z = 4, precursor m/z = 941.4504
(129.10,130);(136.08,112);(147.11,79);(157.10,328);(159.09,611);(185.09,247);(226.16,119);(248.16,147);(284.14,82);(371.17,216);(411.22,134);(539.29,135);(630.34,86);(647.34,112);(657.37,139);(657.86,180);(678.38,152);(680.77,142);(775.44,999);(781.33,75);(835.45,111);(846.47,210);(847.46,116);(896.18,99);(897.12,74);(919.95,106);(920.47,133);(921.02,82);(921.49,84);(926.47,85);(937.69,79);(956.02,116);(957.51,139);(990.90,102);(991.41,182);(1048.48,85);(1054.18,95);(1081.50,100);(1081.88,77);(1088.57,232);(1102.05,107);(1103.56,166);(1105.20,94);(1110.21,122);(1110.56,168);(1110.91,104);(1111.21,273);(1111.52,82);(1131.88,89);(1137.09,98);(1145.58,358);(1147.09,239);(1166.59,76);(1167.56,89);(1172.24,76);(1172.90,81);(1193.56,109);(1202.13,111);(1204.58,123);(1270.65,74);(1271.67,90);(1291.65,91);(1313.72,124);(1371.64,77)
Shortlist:
1. SPWSM[+15.9949]DENLM[+15.9949]HISYEAGILENPKNQAPPGLYTK 99%
Formula: C166H252N42O54S2 | Monoisotopic mass: 3761.7705 Da | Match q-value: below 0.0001 | Protein's organism: Mus musculus | Precursor neutral mass: 3761.772 Da | Order not fixed by the main ion series: S1-P2, S4-M10, Y14-E15, A16-G17, L19-N21, P22-K23, N24-Q25, P28-L30
Ions assigned:
y1-H2O 129.10
imm Y 136.08
y1 147.11
a2 157.10
imm W 159.09
b2 185.09
int. PK 226.16
y2 248.16
int. PW 284.14
b3 371.17
y3 411.22
int. PKNQA 539.29
y12^2 657.37
y12^2 isotope 657.86
y6 678.38
b11^2 680.77
y7 775.44
y15^2 835.45
y8 846.47
y18^2 956.02
y9-NH3 957.51
b17^2 990.90
y10 1088.57
y20^2 1102.05
y21^2 1145.58
y31^3 1193.56
y22^2 1202.13
y23^2 1270.65
y12 1313.72

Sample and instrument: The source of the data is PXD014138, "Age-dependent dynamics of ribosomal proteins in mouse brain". The sample comes from Mus musculus. Experimental condition: strain: CD-1 IGS. The digestion used trypsin. MS/MS acquired on Orbitrap Fusion.